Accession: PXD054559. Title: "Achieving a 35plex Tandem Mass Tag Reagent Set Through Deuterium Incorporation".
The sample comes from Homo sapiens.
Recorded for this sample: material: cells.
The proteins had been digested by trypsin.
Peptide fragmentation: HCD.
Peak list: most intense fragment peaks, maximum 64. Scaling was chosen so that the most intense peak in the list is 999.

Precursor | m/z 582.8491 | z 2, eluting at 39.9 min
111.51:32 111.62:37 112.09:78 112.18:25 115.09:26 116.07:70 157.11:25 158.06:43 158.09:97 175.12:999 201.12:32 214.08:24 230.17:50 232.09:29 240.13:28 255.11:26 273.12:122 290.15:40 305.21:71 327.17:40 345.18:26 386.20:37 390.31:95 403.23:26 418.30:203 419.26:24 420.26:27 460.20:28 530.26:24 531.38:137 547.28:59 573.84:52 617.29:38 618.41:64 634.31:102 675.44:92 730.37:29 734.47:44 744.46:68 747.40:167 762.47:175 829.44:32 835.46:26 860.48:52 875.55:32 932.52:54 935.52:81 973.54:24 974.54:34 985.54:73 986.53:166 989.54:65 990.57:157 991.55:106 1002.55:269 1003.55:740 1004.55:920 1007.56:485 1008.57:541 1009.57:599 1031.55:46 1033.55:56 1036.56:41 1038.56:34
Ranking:
* [+304.2071]-LLSGSLDR | 99%
Modified residues: a TMTpro tag on the N-terminus
Elemental formula: C44[13C]7H90N12[15N]2O16
Theoretical neutral mass: 1163.6835 Da
Precursor mass error: +0.1 ppm
Share of listed intensity explained: 39%
From protein: U3 small nucleolar RNA-associated protein 15 homolog (UTP15, Q8TED0)
Position in protein: 263-270
Organism: Homo sapiens
Measured neutral mass: 1163.684 Da
Residues whose order the peaks leave open: none
Peak identities:
y1 175.12
y2 290.15
y3 403.23
y5 547.28
y6 634.31
y7 747.40
b1 418.30
b2 531.38
b3 618.41
b4 675.44
b5 762.47
b6 875.55
b7 990.57
y1-H2O 157.11
y1-NH3 158.09
y2-NH3 273.12
y3-NH3 386.20
y5-NH3 530.26
y6-NH3 617.29
y7-NH3 730.37
b5-H2O 744.46
a1 390.31
a5 734.47
p-H2O^2 573.84
internal SGS-H2O 214.08
internal SGS 232.09
internal LSGS 345.18
immonium R-NH3 112.09
whole tag 305.21